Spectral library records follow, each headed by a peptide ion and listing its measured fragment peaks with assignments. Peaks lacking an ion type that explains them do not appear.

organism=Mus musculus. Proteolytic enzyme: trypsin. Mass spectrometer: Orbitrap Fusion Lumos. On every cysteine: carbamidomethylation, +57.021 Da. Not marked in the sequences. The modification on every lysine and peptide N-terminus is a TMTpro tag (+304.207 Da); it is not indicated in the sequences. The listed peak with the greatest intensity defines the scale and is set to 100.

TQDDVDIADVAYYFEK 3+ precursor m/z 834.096
120.080	11	imm. F
136.075	18	imm. Y
185.128	3	IA internal
187.107	4	DV-CO internal
201.123	9	DI-CO internal
215.102	5	DV internal
229.118	5	DI internal
286.139	3	ADV internal
300.155	6	DIA internal
305.214	13	intact tag
330.130	2	DDV internal
406.262	7	b1
415.182	2	DIAD internal
451.320	32	y1
534.320	8	b2
562.351	3	y2-H2O
580.362	18	y2
649.347	11	b3
727.431	24	y3
764.374	48	b4
863.442	29	b5
890.493	11	y4
960.456	5	b6-H2O
978.468	100	b6
1053.557	4	y5
1063.556	2	a7
1091.553	15	b7
1124.596	5	y6
1162.589	4	b8
1277.616	16	b9
Estimated confidence: confident

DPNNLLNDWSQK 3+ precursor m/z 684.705
159.091	31	imm. W
200.139	3	NL-CO internal
212.103	4	PN internal
228.134	3	NL internal
230.077	5	ND internal
274.118	4	WS internal
305.214	13	intact tag
326.146	7	PNN internal
343.161	5	LND internal
416.156	4	NDW internal
420.241	75	b1
451.320	51	y1
517.294	5	b2
562.352	14	y2-NH3
579.378	20	y2
631.336	37	b3
717.384	7	a4
728.352	19	b4-NH3
745.379	100	b4
830.467	10	a5
841.436	3	b5-NH3
852.489	11	y4
858.462	27	b5
967.514	5	y5
971.546	7	b6
1081.556	6	y6
1200.615	10	b8
Estimated confidence: confident

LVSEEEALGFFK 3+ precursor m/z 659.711
120.081	29	imm. F
189.087	4	SE-CO internal
199.071	5	SE-H2O internal
217.082	11	SE internal
241.082	6	EE-H2O internal
259.092	12	EE internal
305.214	16	intact tag
328.115	4	SEE-H2O internal
346.124	8	SEE internal
390.304	4	a1
418.298	17	b1
451.320	100	y1
517.367	28	b2
586.388	6	b3-H2O
598.388	79	y2
604.399	16	b3
715.432	10	b4-H2O
733.441	37	b4
745.456	11	y3
802.478	26	y4
862.484	48	b5
973.513	4	b6-H2O
991.525	27	b6
1062.562	25	b7
Estimated confidence: confident

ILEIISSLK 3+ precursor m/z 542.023
305.214	6	intact tag
390.303	4	a1
418.298	17	b1
451.320	51	y1
531.382	17	b2
564.404	19	y2
632.428	7	a3
651.436	14	y3
660.425	100	b3
720.457	2	y4-H2O
738.467	23	y4
745.514	6	a4
773.508	59	b4
851.551	2	y5
886.592	4	b5
955.612	2	b6-H2O
1042.645	2	b7-H2O
Estimated confidence: confident

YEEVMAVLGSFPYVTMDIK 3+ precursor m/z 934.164
120.081	50	imm. F
136.075	46	imm. Y
171.112	7	AV internal
201.123	8	VT internal
229.118	8	EV internal
233.128	18	PY-CO internal
261.123	21	PY internal
305.214	32	intact tag
451.320	100	y1
468.277	7	b1
564.404	34	y2
679.430	10	y3
726.363	34	b3
810.470	10	y4
825.431	98	b4
911.519	10	y5
956.471	69	b5
1027.508	71	b6
1126.575	23	b7
1270.700	15	y8
Estimated confidence: confident